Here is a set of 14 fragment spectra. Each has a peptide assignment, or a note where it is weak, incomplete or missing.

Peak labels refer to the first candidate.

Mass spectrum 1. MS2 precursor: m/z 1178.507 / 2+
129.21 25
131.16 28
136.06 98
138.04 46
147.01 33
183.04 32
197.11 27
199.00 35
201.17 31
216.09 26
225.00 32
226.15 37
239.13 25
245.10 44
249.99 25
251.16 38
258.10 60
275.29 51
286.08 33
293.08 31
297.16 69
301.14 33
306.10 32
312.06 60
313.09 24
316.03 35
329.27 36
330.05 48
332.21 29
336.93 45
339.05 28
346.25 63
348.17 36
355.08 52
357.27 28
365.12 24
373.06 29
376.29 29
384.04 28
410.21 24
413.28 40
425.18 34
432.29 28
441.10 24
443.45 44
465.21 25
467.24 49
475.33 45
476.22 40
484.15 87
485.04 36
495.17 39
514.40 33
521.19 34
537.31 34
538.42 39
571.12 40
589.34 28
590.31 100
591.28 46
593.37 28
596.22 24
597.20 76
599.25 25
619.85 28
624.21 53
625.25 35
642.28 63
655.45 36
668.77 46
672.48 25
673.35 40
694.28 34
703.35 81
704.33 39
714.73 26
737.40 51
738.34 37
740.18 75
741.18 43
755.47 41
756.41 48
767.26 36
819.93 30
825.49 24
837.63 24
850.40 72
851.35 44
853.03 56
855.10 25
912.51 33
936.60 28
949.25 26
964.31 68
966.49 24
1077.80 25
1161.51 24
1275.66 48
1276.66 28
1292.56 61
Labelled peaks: 147.01 (y1 +K), 275.29 (y2 +Q), 346.25 (y3 +A), 475.33 (y4 +E), 590.31 (y5 +D), 703.35 (y6 +L), 850.40 (y7 +F), 1292.56 (y11), 239.13 (b2 +S[+79.9663]A), 740.18 (b7-H3PO4), 966.49 (b9-H3PO4), 1161.51 (y10-NH3 or b10-NH3), 591.28 (y5 iso1), 704.33 (y6 iso1), 741.18 (b7-H3PO4 iso1), 851.35 (y7 iso1)
Putative peptide: S[+79.9663]AS[+79.9663]SSEELINTLNFLDEAQK
Estimated probability: 30%
Alternatives: S[+79.9663]ASSS[+79.9663]EELINTLNFLDEAQK [25%]; S[+79.9663]ASS[+79.9663]SEELINTLNFLDEAQK [20%]; SASS[+79.9663]S[+79.9663]EELINTLNFLDEAQK [5%]
Too few site-determining ions to place the modification firmly.

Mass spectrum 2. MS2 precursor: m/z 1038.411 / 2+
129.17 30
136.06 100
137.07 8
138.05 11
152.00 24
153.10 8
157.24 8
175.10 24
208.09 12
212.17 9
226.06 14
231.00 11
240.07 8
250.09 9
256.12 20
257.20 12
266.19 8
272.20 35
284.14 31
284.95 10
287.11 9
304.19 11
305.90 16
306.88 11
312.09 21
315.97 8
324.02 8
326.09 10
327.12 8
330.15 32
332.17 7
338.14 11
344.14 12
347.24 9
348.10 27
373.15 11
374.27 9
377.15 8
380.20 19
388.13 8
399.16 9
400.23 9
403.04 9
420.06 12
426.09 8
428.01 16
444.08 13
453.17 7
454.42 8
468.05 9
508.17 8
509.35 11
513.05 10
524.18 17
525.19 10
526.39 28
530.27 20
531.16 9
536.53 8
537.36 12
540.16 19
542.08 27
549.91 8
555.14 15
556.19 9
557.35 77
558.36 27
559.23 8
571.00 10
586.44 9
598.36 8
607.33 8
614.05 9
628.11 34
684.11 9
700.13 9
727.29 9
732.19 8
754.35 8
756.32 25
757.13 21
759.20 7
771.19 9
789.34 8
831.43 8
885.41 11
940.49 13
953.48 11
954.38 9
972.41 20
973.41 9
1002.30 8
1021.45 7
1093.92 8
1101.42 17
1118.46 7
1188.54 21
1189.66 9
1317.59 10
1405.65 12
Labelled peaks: no ion series assigned
Putative peptide: not identified

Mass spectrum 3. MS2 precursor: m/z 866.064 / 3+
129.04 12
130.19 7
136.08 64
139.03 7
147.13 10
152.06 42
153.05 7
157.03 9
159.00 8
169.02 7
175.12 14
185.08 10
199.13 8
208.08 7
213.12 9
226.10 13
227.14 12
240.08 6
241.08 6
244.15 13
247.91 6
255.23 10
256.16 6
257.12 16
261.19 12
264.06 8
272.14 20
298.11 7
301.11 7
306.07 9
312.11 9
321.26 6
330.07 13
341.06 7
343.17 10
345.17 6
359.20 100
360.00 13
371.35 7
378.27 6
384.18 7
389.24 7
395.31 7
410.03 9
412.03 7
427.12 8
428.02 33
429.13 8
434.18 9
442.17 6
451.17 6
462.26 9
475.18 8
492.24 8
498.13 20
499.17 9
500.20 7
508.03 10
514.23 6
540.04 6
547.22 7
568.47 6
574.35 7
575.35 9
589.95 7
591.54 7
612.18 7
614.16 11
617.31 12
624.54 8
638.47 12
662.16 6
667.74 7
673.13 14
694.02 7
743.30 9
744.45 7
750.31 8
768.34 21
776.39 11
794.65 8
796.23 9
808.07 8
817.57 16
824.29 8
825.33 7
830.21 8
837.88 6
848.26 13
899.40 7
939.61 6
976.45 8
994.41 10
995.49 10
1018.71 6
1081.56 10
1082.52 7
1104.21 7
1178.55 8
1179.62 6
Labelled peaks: no ion series assigned
Putative peptide: no peptide assigned

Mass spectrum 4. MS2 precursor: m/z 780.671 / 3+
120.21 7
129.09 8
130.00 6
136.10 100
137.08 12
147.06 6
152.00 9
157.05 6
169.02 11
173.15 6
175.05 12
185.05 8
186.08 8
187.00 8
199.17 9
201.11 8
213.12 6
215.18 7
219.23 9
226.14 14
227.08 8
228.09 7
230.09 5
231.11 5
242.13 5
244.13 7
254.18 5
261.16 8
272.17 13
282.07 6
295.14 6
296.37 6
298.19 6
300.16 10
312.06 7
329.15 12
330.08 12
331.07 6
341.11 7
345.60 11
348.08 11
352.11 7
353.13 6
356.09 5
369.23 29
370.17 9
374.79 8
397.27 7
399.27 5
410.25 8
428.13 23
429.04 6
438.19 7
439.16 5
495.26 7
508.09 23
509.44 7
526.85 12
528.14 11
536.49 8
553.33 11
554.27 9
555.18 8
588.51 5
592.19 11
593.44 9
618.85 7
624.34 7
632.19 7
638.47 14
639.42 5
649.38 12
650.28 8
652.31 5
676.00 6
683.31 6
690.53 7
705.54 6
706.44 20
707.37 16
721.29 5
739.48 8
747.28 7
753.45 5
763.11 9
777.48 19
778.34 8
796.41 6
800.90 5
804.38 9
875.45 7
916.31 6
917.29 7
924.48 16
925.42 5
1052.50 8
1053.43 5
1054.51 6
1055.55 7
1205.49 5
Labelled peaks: 175.05 (y1 +R), 272.17 (y2 +P), 136.10 (y2++), 345.60 (y6++), 747.28 (y7 +G), 804.38 (y8 +G), 875.45 (y9 +A), 201.11 (b2 +IS), 298.19 (b3 +P), 553.33 (b6 +APS), 1205.49 (b12), 254.18 (y2-H2O), 495.26 (y5-H3PO4), 649.38 (y7-H3PO4), 706.44 (y8-H3PO4), 924.48 (y10-H3PO4), 173.15 (a2), 185.05 (y3++ or b4++), 369.23 (y3 or b4), 120.21 (imm F), 925.42 (y10-H3PO4 iso1)
Putative peptide: ISPAPSDSS[+79.9663]PGELFAGGPGS[+79.9663]PPR
Estimated probability: 55%
Alternatives: ISPAPS[+79.9663]DSSPGELFAGGPGS[+79.9663]PPR [20%]; ISPAPSDS[+79.9663]SPGELFAGGPGS[+79.9663]PPR [20%]
Too few site-determining ions to place the modification firmly.

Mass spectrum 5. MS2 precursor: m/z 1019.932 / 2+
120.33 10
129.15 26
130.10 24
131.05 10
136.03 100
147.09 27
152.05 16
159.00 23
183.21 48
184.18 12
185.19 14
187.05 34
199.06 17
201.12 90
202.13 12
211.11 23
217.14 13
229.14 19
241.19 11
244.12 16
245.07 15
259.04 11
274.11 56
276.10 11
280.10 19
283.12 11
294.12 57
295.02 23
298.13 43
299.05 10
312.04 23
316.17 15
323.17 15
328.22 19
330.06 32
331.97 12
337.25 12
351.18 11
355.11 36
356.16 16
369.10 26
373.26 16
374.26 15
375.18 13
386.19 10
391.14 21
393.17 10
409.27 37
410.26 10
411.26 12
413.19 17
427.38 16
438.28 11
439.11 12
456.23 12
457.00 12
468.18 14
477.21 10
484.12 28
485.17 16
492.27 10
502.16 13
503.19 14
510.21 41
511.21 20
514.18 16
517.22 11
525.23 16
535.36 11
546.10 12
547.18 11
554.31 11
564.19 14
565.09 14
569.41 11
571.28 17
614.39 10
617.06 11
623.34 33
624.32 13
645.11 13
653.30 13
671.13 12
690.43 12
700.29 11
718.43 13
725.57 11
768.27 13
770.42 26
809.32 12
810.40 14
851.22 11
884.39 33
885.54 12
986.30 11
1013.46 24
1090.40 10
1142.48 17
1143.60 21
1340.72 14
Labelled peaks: 147.09 (y1 +K), 294.12 (y2 +F), 409.27 (y3 +D), 510.21 (y4 +T), 623.34 (y5 +L), 770.42 (y6 +F), 884.39 (y7 +N), 1013.46 (y8 +E), 1142.48 (y9 +E), 229.14 (b2 +EV), 316.17 (b3 +S), 502.16 (b5 +AD), 768.27 (b7 +VS[+79.9663]), 391.14 (y3-H2O), 211.11 (b2-H2O), 298.13 (b3-H2O), 369.10 (b4-H2O), 484.12 (b5-H2O), 201.12 (a2), 410.26 (y3 iso1), 624.32 (y5 iso1), 885.54 (y7 iso1)
Putative peptide: EVSADVS[+79.9663]EEENFLTDFK
Estimated probability: 98%
Monoisotopic mass: 2037.8456 Da

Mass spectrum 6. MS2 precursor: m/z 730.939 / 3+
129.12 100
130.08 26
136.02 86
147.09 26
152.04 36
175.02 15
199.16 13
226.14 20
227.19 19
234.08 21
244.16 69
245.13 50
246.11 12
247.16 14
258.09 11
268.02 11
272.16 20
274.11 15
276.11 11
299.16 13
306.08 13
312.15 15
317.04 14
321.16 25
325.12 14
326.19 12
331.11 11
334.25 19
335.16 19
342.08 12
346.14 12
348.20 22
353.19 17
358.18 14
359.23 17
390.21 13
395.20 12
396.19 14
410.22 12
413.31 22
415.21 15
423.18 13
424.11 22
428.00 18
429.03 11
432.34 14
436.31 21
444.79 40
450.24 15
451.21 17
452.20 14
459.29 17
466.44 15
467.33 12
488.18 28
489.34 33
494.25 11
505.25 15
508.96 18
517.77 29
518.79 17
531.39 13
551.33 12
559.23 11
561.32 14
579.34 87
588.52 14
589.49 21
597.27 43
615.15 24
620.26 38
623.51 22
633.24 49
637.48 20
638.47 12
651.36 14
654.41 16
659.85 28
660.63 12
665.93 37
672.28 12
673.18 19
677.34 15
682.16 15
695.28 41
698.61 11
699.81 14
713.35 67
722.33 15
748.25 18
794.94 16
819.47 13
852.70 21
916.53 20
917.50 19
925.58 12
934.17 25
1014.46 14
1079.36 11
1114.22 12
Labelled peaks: 147.09 (y1 +K), 234.08 (y2 +S), 321.16 (y3 +S), 436.31 (y4 +D), 589.49 (y10++), 1014.46 (b8), 551.33 (b9++ +S), 673.18 (b11++ +ED), 794.94 (b13++ +KD), 129.12 (y1-H2O), 748.25 (y7-H3PO4), 274.11 (b2-H2O), 390.21 (b3-NH3), 410.22 (b7-H3PO4++), 505.25 (y5-H3PO4 or b4-NH3), 620.26 (y6-H3PO4 or b5-NH3), 698.61 (p-H3PO4+++), 136.02 (imm Y)
Putative peptide: KYDDDIS[+79.9663]PSEDKDS[+79.9663]DSSK
Estimated probability: 98%
Monoisotopic mass: 2189.7927 Da

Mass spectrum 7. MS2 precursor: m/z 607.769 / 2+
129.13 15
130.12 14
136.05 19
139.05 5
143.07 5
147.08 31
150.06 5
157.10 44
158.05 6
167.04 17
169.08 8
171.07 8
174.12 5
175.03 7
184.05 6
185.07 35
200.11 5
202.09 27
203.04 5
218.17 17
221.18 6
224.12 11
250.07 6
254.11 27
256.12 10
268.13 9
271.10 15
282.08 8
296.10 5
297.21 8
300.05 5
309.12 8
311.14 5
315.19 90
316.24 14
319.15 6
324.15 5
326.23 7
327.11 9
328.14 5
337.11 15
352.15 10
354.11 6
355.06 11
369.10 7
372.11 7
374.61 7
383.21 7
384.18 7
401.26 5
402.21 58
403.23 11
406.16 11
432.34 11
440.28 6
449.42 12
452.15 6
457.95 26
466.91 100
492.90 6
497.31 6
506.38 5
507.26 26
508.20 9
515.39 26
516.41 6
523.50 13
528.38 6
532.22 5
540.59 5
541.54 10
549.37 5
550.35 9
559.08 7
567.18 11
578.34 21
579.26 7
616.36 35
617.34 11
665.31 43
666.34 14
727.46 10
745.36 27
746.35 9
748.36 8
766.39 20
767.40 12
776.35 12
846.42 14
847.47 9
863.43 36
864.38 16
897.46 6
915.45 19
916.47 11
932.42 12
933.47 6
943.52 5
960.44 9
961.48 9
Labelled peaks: 147.08 (y1 +K), 218.17 (y2 +A), 315.19 (y3 +P), 402.21 (y4 +S), 515.39 (y5 +L), 616.36 (y6 +T), 745.36 (y7 +E), 846.42 (y8 +T), 507.26 (y9++ +S[+79.9663]), 202.09 (b2 +SN), 369.10 (b3 +S[+79.9663]), 129.13 (y1-H2O), 200.11 (y2-H2O), 297.21 (y3-H2O), 384.18 (y4-H2O), 497.31 (y5-H2O), 915.45 (y9-H3PO4), 184.05 (b2-H2O), 185.07 (b2-NH3), 271.10 (b3-H3PO4), 372.11 (b4-H3PO4), 452.15 (b4-H2O), 174.12 (a2), 403.23 (y4 iso1), 516.41 (y5 iso1), 617.34 (y6 iso1), 746.35 (y7 iso1), 847.47 (y8 iso1), 916.47 (y9-H3PO4 iso1)
Putative peptide: SNS[+79.9663]TETLSPAK
Estimated probability: 70%
Alternatives: S[+79.9663]NSTETLSPAK [30%]
Too few site-determining ions to place the modification firmly.

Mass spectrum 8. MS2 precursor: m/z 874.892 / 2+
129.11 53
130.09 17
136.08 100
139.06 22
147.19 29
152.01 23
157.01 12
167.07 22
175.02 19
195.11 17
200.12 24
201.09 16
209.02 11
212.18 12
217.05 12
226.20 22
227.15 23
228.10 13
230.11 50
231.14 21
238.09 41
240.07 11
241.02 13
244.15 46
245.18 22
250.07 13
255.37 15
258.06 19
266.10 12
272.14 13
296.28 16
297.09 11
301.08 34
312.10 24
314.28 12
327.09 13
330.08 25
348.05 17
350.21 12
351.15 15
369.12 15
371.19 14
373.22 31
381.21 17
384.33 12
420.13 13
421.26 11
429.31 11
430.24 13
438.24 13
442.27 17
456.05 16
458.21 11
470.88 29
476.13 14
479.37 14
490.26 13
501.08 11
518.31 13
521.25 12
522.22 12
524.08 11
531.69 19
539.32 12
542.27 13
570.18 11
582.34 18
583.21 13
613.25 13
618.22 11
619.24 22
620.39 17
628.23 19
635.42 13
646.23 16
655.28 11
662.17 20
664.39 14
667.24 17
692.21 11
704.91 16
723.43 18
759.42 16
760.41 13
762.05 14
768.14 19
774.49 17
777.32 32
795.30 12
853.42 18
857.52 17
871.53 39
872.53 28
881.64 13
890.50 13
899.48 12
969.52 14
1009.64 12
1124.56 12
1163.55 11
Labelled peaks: 147.19 (y1 +K), 244.15 (y2 +P), 619.24 (y5 +PPT[+79.9663]), 969.52 (y8 +PPR), 230.11 (b2 +TQ), 301.08 (b3 +A), 429.31 (b5 +AG), 613.25 (b7 +PS), 129.11 (y1-H2O), 226.20 (y2-H2O), 227.15 (y2-NH3), 327.09 (y3-H3PO4), 521.25 (y5-H3PO4), 774.49 (y7-H3PO4), 871.53 (y8-H3PO4), 212.18 (b2-H2O)
Putative peptide: TQAAGPSS[+79.9663]PPRPPT[+79.9663]PK
Estimated probability: 85%
Alternatives: TQAAGPS[+79.9663]SPPRPPT[+79.9663]PK [10%]; TQAAGPS[+79.9663]S[+79.9663]PPRPPTPK [5%]
Too few site-determining ions to place the modification firmly.
Monoisotopic mass: 1747.7696 Da

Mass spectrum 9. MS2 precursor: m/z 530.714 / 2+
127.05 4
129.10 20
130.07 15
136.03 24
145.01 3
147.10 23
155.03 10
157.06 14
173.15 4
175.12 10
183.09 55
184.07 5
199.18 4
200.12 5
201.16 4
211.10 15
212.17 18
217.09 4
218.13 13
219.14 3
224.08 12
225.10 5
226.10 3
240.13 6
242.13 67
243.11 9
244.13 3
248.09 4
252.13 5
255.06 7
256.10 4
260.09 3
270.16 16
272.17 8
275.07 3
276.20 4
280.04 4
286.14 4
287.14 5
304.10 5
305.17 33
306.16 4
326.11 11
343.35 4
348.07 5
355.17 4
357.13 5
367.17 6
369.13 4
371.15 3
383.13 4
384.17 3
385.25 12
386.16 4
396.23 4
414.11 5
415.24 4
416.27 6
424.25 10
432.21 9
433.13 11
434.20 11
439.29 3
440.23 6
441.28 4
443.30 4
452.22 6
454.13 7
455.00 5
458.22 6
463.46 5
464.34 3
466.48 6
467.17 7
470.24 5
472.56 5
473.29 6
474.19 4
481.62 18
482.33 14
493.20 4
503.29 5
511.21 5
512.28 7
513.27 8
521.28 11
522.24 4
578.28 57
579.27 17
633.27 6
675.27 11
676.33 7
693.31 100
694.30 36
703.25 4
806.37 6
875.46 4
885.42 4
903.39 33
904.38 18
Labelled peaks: 147.10 (y1 +K), 218.13 (y2 +A), 305.17 (y3 +S), 434.20 (y4 +E), 521.28 (y5 +S), 578.28 (y6 +G), 693.31 (y7 +D), 806.37 (y8 +L), 255.06 (b2 +SS[+79.9663]), 129.10 (y1-H2O), 200.12 (y2-H2O), 287.14 (y3-H2O), 503.29 (y5-H2O), 675.27 (y7-H2O), 875.46 (y9-H3PO4), 157.06 (b2-H3PO4), 270.16 (b3-H3PO4), 385.25 (b4-H3PO4), 481.62 (p-H3PO4++), 579.27 (y6 iso1), 694.30 (y7 iso1)
Putative peptide: SS[+79.9663]LDGSESAK
Estimated probability: 60%
Alternatives: S[+79.9663]SLDGSESAK [35%]
Too few site-determining ions to place the modification firmly.

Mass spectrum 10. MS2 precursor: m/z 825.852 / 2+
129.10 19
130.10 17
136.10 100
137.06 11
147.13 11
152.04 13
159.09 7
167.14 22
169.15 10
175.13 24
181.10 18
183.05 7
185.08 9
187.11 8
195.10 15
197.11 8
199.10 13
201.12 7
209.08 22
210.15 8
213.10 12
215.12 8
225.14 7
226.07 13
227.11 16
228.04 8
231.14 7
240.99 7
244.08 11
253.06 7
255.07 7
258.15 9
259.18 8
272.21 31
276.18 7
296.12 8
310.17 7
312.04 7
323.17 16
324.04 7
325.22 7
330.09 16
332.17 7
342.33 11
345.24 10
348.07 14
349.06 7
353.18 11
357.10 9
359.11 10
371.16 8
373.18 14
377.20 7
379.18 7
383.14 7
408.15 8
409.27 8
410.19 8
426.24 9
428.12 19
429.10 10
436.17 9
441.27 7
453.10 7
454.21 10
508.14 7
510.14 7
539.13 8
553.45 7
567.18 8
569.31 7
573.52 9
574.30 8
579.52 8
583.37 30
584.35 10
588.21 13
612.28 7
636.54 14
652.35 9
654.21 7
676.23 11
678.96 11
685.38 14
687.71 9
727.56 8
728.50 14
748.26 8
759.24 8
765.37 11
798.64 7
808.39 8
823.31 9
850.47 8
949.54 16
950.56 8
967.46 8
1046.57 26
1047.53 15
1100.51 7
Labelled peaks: 175.13 (y1 +R), 272.21 (y2 +P), 373.18 (y3 +T), 583.37 (y5 +PL), 573.52 (y9++), 255.07 (y2-NH3), 652.35 (y6-H3PO4), 765.37 (y7-H3PO4), 183.05 (b2-H3PO4), 408.15 (b4-H3PO4), 253.06 (a2), 584.35 (y5 iso1)
Putative peptide: LS[+79.9663]PKS[+79.9663]DIS[+79.9663]PLTPR
Estimated probability: 95%
Monoisotopic mass: 1649.6868 Da

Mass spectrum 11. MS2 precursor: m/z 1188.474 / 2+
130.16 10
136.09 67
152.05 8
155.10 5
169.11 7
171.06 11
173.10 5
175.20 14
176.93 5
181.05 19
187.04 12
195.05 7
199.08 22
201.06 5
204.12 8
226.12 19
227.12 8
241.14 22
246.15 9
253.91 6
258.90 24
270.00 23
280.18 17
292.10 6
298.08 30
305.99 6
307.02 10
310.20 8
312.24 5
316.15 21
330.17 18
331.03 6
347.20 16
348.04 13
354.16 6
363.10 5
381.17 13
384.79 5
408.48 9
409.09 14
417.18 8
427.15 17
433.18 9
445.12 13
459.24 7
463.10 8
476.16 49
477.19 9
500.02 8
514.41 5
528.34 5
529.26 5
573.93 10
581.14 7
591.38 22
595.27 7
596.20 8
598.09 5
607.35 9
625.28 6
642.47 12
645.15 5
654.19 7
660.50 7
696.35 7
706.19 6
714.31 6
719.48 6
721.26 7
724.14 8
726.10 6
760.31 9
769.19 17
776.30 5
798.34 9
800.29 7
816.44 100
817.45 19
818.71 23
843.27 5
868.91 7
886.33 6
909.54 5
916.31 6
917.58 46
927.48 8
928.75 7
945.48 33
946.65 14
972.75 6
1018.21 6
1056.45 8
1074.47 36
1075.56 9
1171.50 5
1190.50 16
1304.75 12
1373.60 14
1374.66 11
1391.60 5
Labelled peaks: 175.20 (y1 +R), 246.15 (y2 +A), 347.20 (y3 +T), 476.16 (y4 +E), 591.38 (y5 +D), 719.48 (y6 +K), 816.44 (y7 +P), 945.48 (y8 +E), 1074.47 (y9 +E), 595.27 (y10++ +D), 1391.60 (y12 +SD), 696.35 (y12++), 187.04 (b2 +EG), 316.15 (b3 +E), 445.12 (b4 +E), 330.17 (y3-NH3), 459.24 (y4-NH3), 798.34 (y7-H2O), 927.48 (y8-H2O), 1056.45 (y9-H2O), 1171.50 (y10-H2O), 1373.60 (y12-H2O), 868.91 (y15-H3PO4++), 917.58 (y16-H3PO4++), 169.11 (b2-H2O), 298.08 (b3-H2O), 427.15 (b4-H2O), 625.28 (b6-H3PO4), 417.18 (a4), 136.09 (imm Y), 477.19 (y4 iso1), 817.45 (y7 iso1), 946.65 (y8 iso1), 1075.56 (y9 iso1), 1374.66 (y12-H2O iso1)
Putative peptide: EGEEPT[+79.9663]VYSDDEEPKDETAR
Estimated probability: 85%
Alternatives: EGEEPTVYS[+79.9663]DDEEPKDETAR [10%]
Too few site-determining ions to place the modification firmly.
Monoisotopic mass: 2374.9326 Da

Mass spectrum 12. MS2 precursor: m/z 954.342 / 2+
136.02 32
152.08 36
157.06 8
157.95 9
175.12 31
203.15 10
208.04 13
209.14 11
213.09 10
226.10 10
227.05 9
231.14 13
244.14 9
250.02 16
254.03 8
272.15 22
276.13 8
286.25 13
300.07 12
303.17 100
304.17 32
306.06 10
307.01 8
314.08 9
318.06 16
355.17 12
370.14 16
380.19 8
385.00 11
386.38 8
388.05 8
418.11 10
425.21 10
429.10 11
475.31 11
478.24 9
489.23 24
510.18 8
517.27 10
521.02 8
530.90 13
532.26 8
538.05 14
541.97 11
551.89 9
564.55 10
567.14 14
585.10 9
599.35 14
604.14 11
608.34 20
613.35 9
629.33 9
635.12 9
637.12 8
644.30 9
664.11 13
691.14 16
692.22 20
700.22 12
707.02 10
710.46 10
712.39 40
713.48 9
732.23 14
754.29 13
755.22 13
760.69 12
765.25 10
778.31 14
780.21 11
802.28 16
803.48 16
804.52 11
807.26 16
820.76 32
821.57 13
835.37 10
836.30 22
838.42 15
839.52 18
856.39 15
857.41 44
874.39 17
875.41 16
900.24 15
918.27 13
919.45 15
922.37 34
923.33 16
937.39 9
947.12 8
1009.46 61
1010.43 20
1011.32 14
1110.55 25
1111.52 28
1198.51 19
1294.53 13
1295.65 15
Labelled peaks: 175.12 (y1 +R), 303.17 (y2 +Q), 418.11 (y3 +D), 489.23 (y4 +A), 604.14 (y5 +D), 778.31 (y7 +SS), 835.37 (y8 +G), 922.37 (y9 +S), 1009.46 (y10 +S), 1110.55 (y11 +T), 599.35 (y12++ +S), 1294.53 (y13 +P), 203.15 (b2 +SD), 318.06 (b3 +D), 157.06 (y1-H2O), 300.07 (b3-H2O), 429.10 (b4-H2O), 700.22 (b7-H3PO4), 780.21 (b7-H2O), 923.33 (y9 iso1), 1010.43 (y10 iso1)
Putative peptide: SDDES[+79.9663]PSTSSGSSDADQR
Estimated probability: 90%
Monoisotopic mass: 1906.6702 Da

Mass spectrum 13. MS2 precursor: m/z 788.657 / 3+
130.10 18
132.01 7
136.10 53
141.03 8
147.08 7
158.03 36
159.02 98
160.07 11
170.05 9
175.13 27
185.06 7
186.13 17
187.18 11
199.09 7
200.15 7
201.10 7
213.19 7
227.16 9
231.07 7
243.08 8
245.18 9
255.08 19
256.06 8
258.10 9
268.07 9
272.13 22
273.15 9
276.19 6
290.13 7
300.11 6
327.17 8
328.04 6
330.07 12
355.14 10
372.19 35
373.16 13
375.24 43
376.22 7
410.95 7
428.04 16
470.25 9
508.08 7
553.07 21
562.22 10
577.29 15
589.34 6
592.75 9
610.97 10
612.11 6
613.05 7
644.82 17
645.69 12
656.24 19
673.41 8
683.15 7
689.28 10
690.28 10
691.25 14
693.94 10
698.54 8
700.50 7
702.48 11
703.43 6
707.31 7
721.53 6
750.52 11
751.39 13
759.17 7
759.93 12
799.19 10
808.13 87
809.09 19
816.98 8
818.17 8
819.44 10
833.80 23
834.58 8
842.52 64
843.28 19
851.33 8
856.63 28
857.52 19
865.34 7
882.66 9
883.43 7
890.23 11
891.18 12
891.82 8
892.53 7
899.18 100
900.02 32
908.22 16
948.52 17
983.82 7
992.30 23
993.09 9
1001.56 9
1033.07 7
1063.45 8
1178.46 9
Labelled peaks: 175.13 (y1 +R), 375.24 (y3 +LS), 577.29 (y5 +SD), 819.44 (y7 +LE), 948.52 (y8 +E), 553.07 (y9++ +R), 693.94 (y11++ +S[+79.9663]D), 751.39 (y12++ +D), 186.13 (b2 +NA), 372.19 (b3 +W), 245.18 (y2-NH3), 689.28 (y6-NH3), 644.82 (y11-H3PO4++), 702.48 (y12-H3PO4++), 355.14 (b3-NH3), 158.03 (a2), 808.13 (y14-H3PO4++ or y13++), 159.02 (imm W), 376.22 (y3 iso1)
Putative peptide: NAWLS[+79.9663]PNDS[+79.9663]DRELESDLSR
Estimated probability: 99%
Monoisotopic mass: 2362.9468 Da

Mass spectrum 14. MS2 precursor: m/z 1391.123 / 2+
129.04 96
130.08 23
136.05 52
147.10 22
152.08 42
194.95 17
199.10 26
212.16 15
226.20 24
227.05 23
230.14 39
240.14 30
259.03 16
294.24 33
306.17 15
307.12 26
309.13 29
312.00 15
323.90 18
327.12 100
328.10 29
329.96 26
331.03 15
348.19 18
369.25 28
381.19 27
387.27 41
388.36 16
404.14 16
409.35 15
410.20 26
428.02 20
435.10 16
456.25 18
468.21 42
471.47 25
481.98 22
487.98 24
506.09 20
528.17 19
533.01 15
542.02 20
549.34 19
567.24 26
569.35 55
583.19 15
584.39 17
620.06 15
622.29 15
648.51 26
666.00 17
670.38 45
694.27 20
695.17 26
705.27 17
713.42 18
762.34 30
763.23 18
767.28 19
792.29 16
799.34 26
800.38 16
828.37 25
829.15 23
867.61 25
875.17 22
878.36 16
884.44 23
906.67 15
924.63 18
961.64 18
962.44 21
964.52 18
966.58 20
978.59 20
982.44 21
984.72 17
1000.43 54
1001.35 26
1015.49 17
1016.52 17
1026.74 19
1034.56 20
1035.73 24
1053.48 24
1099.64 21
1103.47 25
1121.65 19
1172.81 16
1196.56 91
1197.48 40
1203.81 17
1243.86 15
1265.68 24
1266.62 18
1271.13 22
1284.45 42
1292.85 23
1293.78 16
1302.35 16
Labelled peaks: no ion series assigned
Putative peptide: not identified

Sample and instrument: The biological material was derived from Mus musculus. The instrument was Orbitrap Fusion Lumos. Fragment m/z values are accurate only to about 0.5.